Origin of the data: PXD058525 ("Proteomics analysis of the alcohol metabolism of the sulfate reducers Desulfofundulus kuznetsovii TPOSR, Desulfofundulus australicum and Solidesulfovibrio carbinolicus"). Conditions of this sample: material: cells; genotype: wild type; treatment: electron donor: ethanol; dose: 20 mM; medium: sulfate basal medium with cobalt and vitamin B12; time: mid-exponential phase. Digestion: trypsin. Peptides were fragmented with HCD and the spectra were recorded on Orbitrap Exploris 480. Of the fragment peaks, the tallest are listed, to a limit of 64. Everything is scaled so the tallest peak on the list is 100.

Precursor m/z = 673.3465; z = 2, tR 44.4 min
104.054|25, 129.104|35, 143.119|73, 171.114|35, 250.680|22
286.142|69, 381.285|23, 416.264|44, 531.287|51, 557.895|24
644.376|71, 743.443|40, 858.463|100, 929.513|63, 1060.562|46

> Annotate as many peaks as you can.
416.264 is y4, 531.287 is y5 +D, 644.376 is y6 +L, 743.443 is y7 +V, 858.463 is y8 +D, 929.513 is y9 +A, 1060.562 is y10 +M, 171.114 is b2 +GL, 286.142 is b3 +D, 143.119 is a2, 104.054 is imm. M

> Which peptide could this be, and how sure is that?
{"GLDMADVLDALGR": "99%"}

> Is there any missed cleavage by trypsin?
None present.